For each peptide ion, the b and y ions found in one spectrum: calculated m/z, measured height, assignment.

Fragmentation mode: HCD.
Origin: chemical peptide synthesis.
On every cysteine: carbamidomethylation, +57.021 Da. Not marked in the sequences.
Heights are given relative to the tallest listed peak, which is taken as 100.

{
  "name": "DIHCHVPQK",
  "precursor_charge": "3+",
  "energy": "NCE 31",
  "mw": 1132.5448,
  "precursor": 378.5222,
  "mass_to_charge": [372.224,663.267,147.113,453.224,526.208,332.137,366.177,186.616,275.171,762.335,381.671,471.293,229.118],
  "intensity": [100,40,27,26,20,19,18,13,11,11,8,7,5],
  "ann": ["y3","b5","y1","y7++","b4","b5++","b3","y3++","y2","b6","b6++","y4","b2"]
}

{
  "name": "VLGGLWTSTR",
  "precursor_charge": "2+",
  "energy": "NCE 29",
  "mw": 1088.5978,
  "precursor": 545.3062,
  "mass_to_charge": [877.453,650.326,213.160,464.246,990.537,820.431,327.203,763.410,363.199,495.772,270.181,440.287,175.119,626.366,325.666,276.167,439.230,410.719],
  "intensity": [100,26,18,12,10,9,5,5,3,2,2,2,1,1,1,1,1,1],
  "ann": ["y8","y5","b2","y4","y9","y7","b4","y6","y3","y9++","b3","b5","y1","b6","y5++","y2","y8++","y7++"]
}

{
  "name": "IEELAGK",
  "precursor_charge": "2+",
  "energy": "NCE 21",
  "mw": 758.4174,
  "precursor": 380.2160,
  "mass_to_charge": [517.298,243.134,646.341,388.255,275.171,372.177,485.261,147.113,323.674],
  "intensity": [100,73,55,18,14,9,2,1,1],
  "ann": ["y5","b2","y6","y4","y3","b3","b4","y1","y6++"]
}

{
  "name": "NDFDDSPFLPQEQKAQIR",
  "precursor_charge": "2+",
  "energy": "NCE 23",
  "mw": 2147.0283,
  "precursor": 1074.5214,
  "mass_to_charge": [1097.606,771.425,959.987,1051.437,828.939,727.909,938.353,694.231,175.119,1454.811,607.199,487.299],
  "intensity": [100,99,43,34,30,26,18,11,9,8,7,6],
  "ann": ["y9","y13++","y16++","b9","y14++","y12++","b8","b6","y1","y12","b5","y4"]
}

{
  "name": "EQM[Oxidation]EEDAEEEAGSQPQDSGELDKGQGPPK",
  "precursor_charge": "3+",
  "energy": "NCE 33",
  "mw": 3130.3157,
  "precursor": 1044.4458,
  "mass_to_charge": [776.884,1552.760,398.240,341.218,1212.622,711.415,583.320,258.108,826.442,1327.649,1125.590,939.526,948.458,606.815,1068.568,244.166,912.940,1012.980,884.429,664.328,563.299,405.144,728.357,526.298,1077.501],
  "intensity": [100,45,36,36,31,29,25,23,15,15,14,13,12,10,10,10,10,9,9,9,8,8,8,6,6],
  "ann": ["y15++","y15","y4","y3","y12","y7","y6","b2","y8","y13","y11","y9","y19++","y12++","y10","y2","y18++","y20++","y17++","y13++","y11++","b3","y14++","y5","y21++"]
}

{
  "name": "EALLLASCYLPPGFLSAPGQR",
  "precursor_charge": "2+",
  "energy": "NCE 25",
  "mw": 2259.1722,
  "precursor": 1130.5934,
  "mass_to_charge": [1126.600,457.252,1021.502,1134.586,1239.684,427.255,611.376,615.321,1649.810,314.171,540.339,1029.548,1402.748,698.408,528.289,728.405,1720.848,1030.553,932.495,1562.778,858.439,563.804,175.119,201.087,1803.935,360.199,875.473,1532.782,1231.639],
  "intensity": [100,19,16,15,11,8,7,7,6,6,6,6,6,4,4,4,3,3,3,3,3,2,1,1,1,1,1,1,1],
  "ann": ["y11","y4","b9","b10","y12","b4","b6","y6","y15","b3","b5","y10","y13","b7","y5","y7","y16","y19++","y9","y14","b8","y11++","y1","b2","b17","y3","y8","b14","b11"]
}

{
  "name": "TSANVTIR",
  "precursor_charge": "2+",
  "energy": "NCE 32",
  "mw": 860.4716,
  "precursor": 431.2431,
  "mass_to_charge": [673.399,602.362,389.251,189.087,488.319,760.431,175.119,288.203,374.167,260.124,473.235,301.685,337.203,244.663,380.719],
  "intensity": [100,69,60,38,37,32,27,14,4,3,2,1,1,1,1],
  "ann": ["y6","y5","y3","b2","y4","y7","y1","y2","b4","b3","b5","y5++","y6++","y4++","y7++"]
}

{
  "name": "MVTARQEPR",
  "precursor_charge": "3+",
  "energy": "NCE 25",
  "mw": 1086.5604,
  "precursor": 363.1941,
  "mass_to_charge": [429.233,478.767,272.172,175.119,378.709,231.116,529.273],
  "intensity": [100,57,9,7,4,3,2],
  "ann": ["y7++","y8++","y2","y1","y6++","b2","y4"]
}

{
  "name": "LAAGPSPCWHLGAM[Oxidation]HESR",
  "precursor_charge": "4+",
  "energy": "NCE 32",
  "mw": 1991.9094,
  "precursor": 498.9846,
  "mass_to_charge": [748.830,185.128,499.556,792.346,803.346,560.917,262.151,620.288,527.248,916.431,528.566,700.303,579.924,528.253,869.383,458.719,175.119,1053.489,256.166,391.194,840.872,402.177,675.288,264.630,746.325,467.205,313.187],
  "intensity": [100,64,60,39,25,22,17,16,15,15,14,13,11,11,11,9,8,8,8,5,5,5,4,4,4,2,2],
  "ann": ["y12++","b2","y12+++","y13++","y7","y14+++","y2","y10++","y9++","y8","y13+++","y11++","y15+++","y4","y15++","y8++","y1","y9","b3","y3","y14++","y7++","y5","y4++","y6","y11+++","b4"]
}

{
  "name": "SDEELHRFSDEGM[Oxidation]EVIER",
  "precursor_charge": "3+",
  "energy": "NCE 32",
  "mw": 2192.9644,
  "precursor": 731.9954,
  "mass_to_charge": [810.875,203.066,742.346,867.396,867.417,461.151,175.119,608.765,332.109,645.357,516.314,996.460,673.286,417.246,978.456,931.939,434.201,1014.464,849.413,701.797,507.736,792.392,304.162,775.315,839.836,574.235,664.295,551.252],
  "intensity": [100,95,77,77,77,72,70,63,62,56,46,41,41,40,33,31,29,26,26,25,22,21,18,11,11,11,10,9],
  "ann": ["y13++","b2","y12++","b7","y14++","b4","y1","b10++","b3","y5","y4","y16++","b11++","y3","y8","y15++","b7++","b8","y7","b12++","b8++","y6","y2","b13++","b14++","b5","y11++","b9++"]
}

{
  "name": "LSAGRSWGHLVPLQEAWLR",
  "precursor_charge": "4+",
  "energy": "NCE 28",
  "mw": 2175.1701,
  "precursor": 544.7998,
  "mass_to_charge": [545.319,582.817,674.362,687.886,474.282,533.283,476.741,751.915,631.344,288.203,802.421,816.436,175.119,388.881,1164.627,506.782,421.232,201.123,501.612,273.163,659.359,1012.557,237.645,851.955,401.714,709.899,952.475,355.858,458.926,329.182],
  "intensity": [100,93,50,49,35,32,18,16,15,10,10,9,8,8,7,7,6,6,4,4,3,3,2,2,2,1,1,1,1,1],
  "ann": ["y4","b11++","y5","b13++","y3","b10++","b9++","b14++","b12++","y2","y6","b15++","y1","b11+++","b11","y8++","b12+++","b2","b14+++","y4++","y17+++","y8","y3++","b16++","y6++","y12++","b9","b10+++","b13+++","b4"]
}

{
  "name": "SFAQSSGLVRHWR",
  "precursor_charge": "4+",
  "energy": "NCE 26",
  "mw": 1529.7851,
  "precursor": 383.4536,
  "mass_to_charge": [549.302,462.270,505.786,235.108,377.217,175.119,613.331,433.759,498.257,361.198,337.526,306.145,327.683],
  "intensity": [100,98,57,26,21,13,13,13,8,4,4,3,3],
  "ann": ["y9++","y7++","y8++","b2","y5++","y1","y10++","y6++","y3","y2","y8+++","b3","y4++"]
}

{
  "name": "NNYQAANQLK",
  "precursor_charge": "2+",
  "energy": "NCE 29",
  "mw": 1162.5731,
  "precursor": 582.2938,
  "mass_to_charge": [644.373,229.093,772.431,935.495,392.156,573.336,502.298,147.113,468.251,260.197],
  "intensity": [100,84,71,69,57,44,25,22,18,12],
  "ann": ["y6","b2","y7","y8","b3","y5","y4","y1","y8++","y2"]
}